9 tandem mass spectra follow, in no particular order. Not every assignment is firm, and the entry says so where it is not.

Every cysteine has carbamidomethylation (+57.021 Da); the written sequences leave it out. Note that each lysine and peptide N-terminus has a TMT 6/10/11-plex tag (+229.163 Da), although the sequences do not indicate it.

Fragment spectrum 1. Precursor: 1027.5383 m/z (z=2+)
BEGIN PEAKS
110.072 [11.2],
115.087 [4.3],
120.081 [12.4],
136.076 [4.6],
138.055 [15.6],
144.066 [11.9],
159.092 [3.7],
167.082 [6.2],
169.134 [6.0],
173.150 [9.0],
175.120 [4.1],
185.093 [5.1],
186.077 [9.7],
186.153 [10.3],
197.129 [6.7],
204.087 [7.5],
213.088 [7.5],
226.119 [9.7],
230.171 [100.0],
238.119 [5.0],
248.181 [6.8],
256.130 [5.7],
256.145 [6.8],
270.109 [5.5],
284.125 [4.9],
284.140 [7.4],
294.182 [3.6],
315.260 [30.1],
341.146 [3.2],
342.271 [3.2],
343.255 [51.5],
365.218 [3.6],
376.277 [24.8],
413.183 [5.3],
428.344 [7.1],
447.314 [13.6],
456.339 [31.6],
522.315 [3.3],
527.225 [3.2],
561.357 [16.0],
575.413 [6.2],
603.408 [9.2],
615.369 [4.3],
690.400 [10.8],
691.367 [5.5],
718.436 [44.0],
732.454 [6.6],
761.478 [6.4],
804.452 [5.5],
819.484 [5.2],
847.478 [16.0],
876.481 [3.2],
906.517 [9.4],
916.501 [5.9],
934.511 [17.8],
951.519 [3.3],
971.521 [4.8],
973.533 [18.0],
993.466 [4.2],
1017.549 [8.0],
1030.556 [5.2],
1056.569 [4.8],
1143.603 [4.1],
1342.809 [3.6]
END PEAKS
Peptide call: LLFN(deam)ESM(ox)PWENAK (firm, 99%)
PTMs: deamidation on N4 and oxidation on M7; Error: +1.2 ppm; Backbone bonds with an ion: 12 of 12
Explained peaks: 376.277: y_1; 447.314: y_2; 561.357: y_3; 690.400: y_4; 876.481: y_5; 973.533: y_6; 343.255: b_1; 456.339: b_2; 603.408: b_3; 718.436: b_4; 847.478: b_5; 934.511: b_6; 1056.569: y_7-CH4SO; 1143.603: y_8-CH4SO; 916.501: b_6-H2O; 1017.549: b_7-CH4SO; 315.260: a_1; 428.344: a_2; 575.413: a_3; 819.484: a_5; 906.517: a_6; 256.145: internal-PW-CO; 284.140: internal-PW; 413.183: internal-PWE; 527.225: internal-PWEN; 120.081: imm F; 159.092: imm W; 230.171: cleaved tag

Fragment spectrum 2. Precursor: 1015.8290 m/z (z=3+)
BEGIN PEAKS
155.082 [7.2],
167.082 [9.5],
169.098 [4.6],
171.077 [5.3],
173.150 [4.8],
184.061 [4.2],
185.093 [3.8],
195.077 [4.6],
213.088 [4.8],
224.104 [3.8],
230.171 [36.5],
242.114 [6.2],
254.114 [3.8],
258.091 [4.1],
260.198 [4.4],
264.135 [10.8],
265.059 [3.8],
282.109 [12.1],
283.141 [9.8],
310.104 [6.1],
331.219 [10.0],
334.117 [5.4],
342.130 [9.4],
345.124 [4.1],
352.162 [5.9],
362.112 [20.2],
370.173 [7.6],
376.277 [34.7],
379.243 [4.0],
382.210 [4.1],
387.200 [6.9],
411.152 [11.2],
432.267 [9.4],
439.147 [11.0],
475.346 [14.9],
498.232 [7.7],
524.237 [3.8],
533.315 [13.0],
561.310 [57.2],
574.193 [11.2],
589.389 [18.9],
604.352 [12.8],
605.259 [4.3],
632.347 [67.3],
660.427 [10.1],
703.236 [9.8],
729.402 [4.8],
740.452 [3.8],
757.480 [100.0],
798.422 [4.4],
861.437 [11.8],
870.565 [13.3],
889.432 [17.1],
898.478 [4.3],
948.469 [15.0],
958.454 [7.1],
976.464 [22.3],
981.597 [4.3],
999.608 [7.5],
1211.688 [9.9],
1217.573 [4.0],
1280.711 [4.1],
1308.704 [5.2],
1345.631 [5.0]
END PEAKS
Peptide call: TTEAPCSPGSQQPPS(ph)PDELPANVK (firm, 98%)
PTMs: phosphorylation on S15; Error: +2.8 ppm; Backbone bonds with an ion: 17 of 23
Explained peaks: 376.277: y_1; 475.346: y_2; 589.389: y_3; 660.427: y_4; 757.480: y_5; 379.243: y_5²⁺; 870.565: y_6; 999.608: y_7; 1211.688: y_9; 331.219: b_1; 432.267: b_2; 561.310: b_3; 632.347: b_4; 729.402: b_5; 889.432: b_6; 976.464: b_7; 1217.573: b_10; 1345.631: b_11; 740.452: y_5-NH3; 981.597: y_7-H2O; 1280.711: y_10-H3PO4; 533.315: a_3; 604.352: a_4; 861.437: a_6; 948.469: a_7; 155.082: internal-PG; 167.082: internal-SP-H2O; 169.098: internal-AP; 185.093: internal-SP; 213.088: internal-PD; 224.104: internal-SPG-H2O; 242.114: internal-SPG; 258.091: internal-PC; 265.059: internal-PS(ph); 283.141: internal-PAN; 342.130: internal-PDE; 345.124: internal-PCS; 362.112: internal-PPS(ph); 370.173: internal-PGSQ; 382.210: internal-PANV; 498.232: internal-PGSQQ; 574.193: internal-PPS(ph)PD; 703.236: internal-PPS(ph)PDE; 230.171: cleaved tag

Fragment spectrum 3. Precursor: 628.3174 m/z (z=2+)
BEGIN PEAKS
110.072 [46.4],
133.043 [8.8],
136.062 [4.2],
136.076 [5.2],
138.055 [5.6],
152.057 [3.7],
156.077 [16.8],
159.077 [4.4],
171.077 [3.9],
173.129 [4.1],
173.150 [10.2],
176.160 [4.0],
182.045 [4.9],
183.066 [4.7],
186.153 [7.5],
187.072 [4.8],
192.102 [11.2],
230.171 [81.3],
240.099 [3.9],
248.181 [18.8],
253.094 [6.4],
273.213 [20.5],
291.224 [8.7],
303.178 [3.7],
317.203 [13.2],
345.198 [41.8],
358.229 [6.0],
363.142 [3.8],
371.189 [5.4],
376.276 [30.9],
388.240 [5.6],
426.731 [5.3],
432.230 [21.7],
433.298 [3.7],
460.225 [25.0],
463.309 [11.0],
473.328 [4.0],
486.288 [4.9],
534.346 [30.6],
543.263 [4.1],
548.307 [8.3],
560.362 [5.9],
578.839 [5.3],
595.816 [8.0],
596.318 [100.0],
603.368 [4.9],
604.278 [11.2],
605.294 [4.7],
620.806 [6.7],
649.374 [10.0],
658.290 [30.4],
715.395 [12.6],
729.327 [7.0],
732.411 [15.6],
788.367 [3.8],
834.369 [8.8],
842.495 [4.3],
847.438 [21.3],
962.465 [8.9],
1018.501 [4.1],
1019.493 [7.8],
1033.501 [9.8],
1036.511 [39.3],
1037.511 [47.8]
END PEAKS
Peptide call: N(deam)DM(ox)N(deam)ASK (firm, 99%)
PTMs: deamidation on N1, oxidation on M3 and deamidation on N4; Error: +2.8 ppm; Backbone bonds with an ion: 6 of 6
Explained peaks: 376.276: y_1; 463.309: y_2; 534.346: y_3; 649.374: y_4; 345.198: b_1; 460.225: b_2; 732.411: y_5-CH4SO; 847.438: y_6-CH4SO; 543.263: b_3-CH4SO; 658.290: b_4-CH4SO; 729.327: b_5-CH4SO; 317.203: a_1; 432.230: a_2; 596.318: p-CH4SO²⁺; 230.171: cleaved tag

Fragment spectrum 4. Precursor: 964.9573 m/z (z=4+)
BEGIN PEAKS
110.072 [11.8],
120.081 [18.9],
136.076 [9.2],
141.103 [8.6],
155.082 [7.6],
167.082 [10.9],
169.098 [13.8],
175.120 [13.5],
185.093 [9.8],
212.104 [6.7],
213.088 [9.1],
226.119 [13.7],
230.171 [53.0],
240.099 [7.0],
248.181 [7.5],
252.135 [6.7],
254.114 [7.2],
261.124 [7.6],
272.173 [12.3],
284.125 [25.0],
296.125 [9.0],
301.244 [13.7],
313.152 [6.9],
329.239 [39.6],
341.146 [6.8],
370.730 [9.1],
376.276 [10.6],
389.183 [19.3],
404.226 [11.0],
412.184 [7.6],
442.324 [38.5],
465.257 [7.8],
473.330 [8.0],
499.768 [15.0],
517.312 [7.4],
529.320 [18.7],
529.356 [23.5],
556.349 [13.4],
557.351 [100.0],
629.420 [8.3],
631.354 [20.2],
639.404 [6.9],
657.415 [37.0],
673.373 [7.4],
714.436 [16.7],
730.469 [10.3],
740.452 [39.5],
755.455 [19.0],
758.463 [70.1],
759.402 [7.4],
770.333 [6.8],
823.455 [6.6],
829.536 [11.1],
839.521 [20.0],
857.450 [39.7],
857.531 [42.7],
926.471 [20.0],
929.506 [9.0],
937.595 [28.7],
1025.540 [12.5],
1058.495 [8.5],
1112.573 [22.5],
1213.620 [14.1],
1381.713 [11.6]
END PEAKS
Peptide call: no confident match

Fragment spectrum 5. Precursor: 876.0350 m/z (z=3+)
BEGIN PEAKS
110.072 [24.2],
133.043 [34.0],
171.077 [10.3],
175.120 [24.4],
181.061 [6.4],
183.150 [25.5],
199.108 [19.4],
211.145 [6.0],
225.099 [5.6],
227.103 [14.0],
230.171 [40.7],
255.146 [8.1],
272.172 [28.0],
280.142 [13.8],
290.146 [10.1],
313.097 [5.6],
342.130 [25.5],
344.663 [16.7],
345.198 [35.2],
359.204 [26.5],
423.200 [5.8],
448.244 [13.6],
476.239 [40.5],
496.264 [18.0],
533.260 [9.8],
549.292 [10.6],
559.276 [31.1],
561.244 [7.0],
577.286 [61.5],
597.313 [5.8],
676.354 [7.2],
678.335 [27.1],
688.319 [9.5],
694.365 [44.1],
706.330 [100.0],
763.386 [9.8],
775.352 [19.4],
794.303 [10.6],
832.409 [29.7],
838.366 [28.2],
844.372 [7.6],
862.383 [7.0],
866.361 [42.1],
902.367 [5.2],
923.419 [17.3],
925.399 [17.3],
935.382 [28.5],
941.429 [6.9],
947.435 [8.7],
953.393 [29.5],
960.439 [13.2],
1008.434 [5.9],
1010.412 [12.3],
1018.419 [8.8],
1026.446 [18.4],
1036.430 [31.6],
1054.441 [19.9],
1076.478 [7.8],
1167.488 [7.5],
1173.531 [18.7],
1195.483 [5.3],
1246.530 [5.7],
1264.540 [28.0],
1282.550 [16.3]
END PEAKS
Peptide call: DMTECSTPLPEDCS(ph)PTHSPR (good, 95%)
PTMs: phosphorylation on S14; Error: +3.1 ppm; Backbone bonds with an ion: 13 of 19
Explained peaks: 175.120: y_1; 272.172: y_2; 359.204: y_3; 496.264: y_4; 597.313: y_5; 694.365: y_6; 345.198: b_1; 476.239: b_2; 577.286: b_3; 706.330: b_4; 866.361: b_5; 953.393: b_6; 1054.441: b_7; 255.146: y_2-NH3; 676.354: y_6-H2O; 763.386: y_7-H3PO4; 923.419: y_8-H3PO4; 1167.488: y_10-H3PO4; 559.276: b_3-H2O; 688.319: b_4-H2O; 935.382: b_6-H2O; 1036.430: b_7-H2O; 448.244: a_2; 549.292: a_3; 678.335: a_4; 838.366: a_5; 925.399: a_6; 1026.446: a_7; 183.150: internal-PL-CO; 199.108: internal-TP; 211.145: internal-PL; 225.099: internal-HS; 227.103: internal-PE; 342.130: internal-PED; 423.200: internal-PTHS; 110.072: imm H; 133.043: imm C(cam); 230.171: cleaved tag

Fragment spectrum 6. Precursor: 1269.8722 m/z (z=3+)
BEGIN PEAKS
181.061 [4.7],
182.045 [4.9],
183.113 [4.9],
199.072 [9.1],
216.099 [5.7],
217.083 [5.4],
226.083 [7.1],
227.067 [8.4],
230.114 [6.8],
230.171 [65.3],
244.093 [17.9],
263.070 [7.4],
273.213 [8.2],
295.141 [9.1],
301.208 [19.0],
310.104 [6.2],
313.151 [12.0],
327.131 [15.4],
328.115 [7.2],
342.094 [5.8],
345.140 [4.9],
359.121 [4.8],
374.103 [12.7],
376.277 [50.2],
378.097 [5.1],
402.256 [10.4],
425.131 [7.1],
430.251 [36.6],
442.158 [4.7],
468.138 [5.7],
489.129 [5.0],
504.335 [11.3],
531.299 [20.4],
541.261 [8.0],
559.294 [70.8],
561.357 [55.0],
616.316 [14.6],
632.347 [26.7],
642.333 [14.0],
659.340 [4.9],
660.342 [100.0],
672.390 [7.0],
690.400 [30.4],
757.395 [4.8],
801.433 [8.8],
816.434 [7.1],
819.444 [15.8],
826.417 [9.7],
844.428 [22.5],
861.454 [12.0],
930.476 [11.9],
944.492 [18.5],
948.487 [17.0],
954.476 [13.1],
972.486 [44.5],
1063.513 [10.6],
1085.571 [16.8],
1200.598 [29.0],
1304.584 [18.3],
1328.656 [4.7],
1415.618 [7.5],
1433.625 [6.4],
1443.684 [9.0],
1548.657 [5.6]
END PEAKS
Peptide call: AEETPSQLDQDTQVQDM(ox)DEGS(ph)DDEEEGQK (firm, 98%)
PTMs: oxidation on M17 and phosphorylation on S21; Error: +1.8 ppm; Backbone bonds with an ion: 18 of 28
Explained peaks: 376.277: y_1; 504.335: y_2; 561.357: y_3; 690.400: y_4; 819.444: y_5; 948.487: y_6; 1063.513: y_7; 301.208: b_1; 430.251: b_2; 559.294: b_3; 660.342: b_4; 757.395: b_5; 844.428: b_6; 972.486: b_7; 1085.571: b_8; 1200.598: b_9; 1328.656: b_10; 1443.684: b_11; 672.390: y_4-H2O; 801.433: y_5-H2O; 930.476: y_6-H2O; 1304.584: y_10-H3PO4; 1433.625: y_11-H3PO4; 1548.657: y_12-H3PO4; 642.333: b_4-H2O; 826.417: b_6-H2O; 954.476: b_7-H2O; 273.213: a_1; 402.256: a_2; 531.299: a_3; 632.347: a_4; 816.434: a_6; 944.492: a_7; 199.072: internal-DT-H2O; 216.099: internal-SQ; 217.083: internal-DT; 230.114: internal-TQ; 244.093: internal-DQ; 263.070: internal-DM(ox); 295.141: internal-PSQ-H2O; 313.151: internal-PSQ; 327.131: internal-QDT-H2O; 345.140: internal-QDT; 359.121: internal-DQD; 378.097: internal-DM(ox)D; 541.261: internal-PSQLD; 230.171: cleaved tag

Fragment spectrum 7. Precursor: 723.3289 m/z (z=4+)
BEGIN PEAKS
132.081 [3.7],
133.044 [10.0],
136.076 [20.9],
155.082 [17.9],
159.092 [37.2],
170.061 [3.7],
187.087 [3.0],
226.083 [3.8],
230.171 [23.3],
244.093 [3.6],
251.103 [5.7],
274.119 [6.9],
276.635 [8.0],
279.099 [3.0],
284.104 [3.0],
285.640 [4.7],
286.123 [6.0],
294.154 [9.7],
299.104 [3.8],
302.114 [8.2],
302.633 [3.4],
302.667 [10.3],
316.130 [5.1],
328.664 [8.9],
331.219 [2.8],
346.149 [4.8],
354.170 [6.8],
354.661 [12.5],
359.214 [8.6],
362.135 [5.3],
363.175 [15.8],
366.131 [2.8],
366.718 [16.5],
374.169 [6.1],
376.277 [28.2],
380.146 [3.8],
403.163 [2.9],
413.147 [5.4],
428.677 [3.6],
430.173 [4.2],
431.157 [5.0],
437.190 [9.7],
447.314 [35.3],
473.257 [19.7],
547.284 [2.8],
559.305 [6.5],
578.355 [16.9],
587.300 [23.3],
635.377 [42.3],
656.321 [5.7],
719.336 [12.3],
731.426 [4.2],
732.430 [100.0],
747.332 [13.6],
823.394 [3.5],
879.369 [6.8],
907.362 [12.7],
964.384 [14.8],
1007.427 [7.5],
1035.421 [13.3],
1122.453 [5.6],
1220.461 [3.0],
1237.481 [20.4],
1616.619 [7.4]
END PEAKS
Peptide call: ENNCCGASN(deam)YTDWENIPGMAK (good, 85%)
PTMs: deamidation on N9; Error: +3.2 ppm; Backbone bonds with an ion: 15 of 20
Explained peaks: 376.277: y_1; 447.314: y_2; 578.355: y_3; 635.377: y_4; 732.430: y_5; 366.718: y_5²⁺; 359.214: b_1; 473.257: b_2; 587.300: b_3; 747.332: b_4; 907.362: b_5; 964.384: b_6; 1035.421: b_7; 1122.453: b_8; 1237.481: b_9; 1616.619: b_12; 1220.461: b_9-NH3; 331.219: a_1; 559.305: a_3; 719.336: a_4; 879.369: a_5; 1007.427: a_7; 155.082: internal-PG; 226.083: internal-EN-H2O; 244.093: internal-EN; 251.103: internal-N(deam)Y-CO; 274.119: internal-DW-CO; 279.099: internal-N(deam)Y; 286.123: internal-PGM; 302.114: internal-DW; 316.130: internal-WE; 362.135: internal-N(deam)YT-H2O; 366.131: internal-SN(deam)Y; 380.146: internal-N(deam)YT; 403.163: internal-TDW; 413.147: internal-DWE-H2O; 430.173: internal-WEN; 431.157: internal-DWE; 133.044: imm C(cam); 136.076: imm Y; 159.092: imm W; 230.171: cleaved tag

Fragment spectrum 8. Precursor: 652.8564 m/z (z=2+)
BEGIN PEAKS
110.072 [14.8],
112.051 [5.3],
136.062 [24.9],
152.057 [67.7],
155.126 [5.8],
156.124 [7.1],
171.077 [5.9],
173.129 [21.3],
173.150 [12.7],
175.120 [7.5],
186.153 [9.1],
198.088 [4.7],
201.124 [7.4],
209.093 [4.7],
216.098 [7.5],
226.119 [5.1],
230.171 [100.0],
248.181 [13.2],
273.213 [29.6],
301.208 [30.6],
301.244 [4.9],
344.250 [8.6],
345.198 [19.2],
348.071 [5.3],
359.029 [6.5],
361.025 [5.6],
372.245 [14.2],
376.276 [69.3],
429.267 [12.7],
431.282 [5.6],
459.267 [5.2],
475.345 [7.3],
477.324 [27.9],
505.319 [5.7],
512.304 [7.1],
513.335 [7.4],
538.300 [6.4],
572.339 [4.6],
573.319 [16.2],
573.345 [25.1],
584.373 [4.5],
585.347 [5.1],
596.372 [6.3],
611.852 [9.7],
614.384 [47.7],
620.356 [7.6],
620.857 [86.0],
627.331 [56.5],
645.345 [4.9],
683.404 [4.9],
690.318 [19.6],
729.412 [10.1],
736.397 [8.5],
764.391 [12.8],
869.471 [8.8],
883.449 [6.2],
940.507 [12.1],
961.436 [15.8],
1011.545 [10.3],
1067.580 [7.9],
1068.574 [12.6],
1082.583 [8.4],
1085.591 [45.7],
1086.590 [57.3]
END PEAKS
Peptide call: AAGM(ox)N(deam)HTK (firm, 99%)
PTMs: oxidation on M4 and deamidation on N5; Error: +1.7 ppm; Backbone bonds with an ion: 7 of 7
Explained peaks: 376.276: y_1; 477.324: y_2; 614.384: y_3; 729.412: y_4; 301.208: b_1; 372.245: b_2; 429.267: b_3; 596.372: y_3-H2O; 869.471: y_6-CH4SO; 940.507: y_7-CH4SO; 512.304: b_4-CH4SO; 627.331: b_5-CH4SO; 764.391: b_6-CH4SO; 273.213: a_1; 344.250: a_2; 620.857: p-CH4SO²⁺; 110.072: imm H; 230.171: cleaved tag

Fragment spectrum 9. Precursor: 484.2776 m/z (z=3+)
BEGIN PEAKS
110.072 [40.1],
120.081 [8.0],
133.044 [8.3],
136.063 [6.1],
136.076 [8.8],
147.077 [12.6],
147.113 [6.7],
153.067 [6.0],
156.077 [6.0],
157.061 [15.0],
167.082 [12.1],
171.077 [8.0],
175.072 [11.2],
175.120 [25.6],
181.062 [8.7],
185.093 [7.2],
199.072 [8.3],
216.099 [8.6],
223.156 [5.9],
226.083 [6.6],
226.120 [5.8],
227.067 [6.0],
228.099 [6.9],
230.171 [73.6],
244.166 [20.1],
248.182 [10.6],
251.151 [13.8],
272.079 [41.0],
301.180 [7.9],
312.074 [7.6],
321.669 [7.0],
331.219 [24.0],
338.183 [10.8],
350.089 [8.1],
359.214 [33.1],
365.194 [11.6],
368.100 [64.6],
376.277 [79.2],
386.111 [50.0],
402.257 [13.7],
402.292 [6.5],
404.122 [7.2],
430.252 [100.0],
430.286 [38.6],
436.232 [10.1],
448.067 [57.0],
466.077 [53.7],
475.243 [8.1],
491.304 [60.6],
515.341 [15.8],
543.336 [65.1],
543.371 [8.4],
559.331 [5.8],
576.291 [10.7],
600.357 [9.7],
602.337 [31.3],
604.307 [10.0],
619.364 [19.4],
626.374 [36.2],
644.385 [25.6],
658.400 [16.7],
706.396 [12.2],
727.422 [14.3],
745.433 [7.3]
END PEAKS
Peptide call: EALTCRDK (firm, 99%)
PTMs: only the fixed ones; Error: +6.5 ppm; Backbone bonds with an ion: 6 of 7
Explained peaks: 376.277: y_1; 491.304: y_2; 359.214: b_1; 430.252: b_2; 543.336: b_3; 644.385: b_4; 626.374: b_4-H2O; 331.219: a_1; 402.257: a_2; 515.341: a_3; 133.044: imm C(cam); 230.171: cleaved tag

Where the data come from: Sample species: Mus musculus. Islet proteins digested, TMT labeled, sequential TiO2 enrichment of phosphopeptides and formerly sialylated N-linked glycopeptides; LC-MS/MS on Orbitrap Fusion Lumos and Q Exactive HF.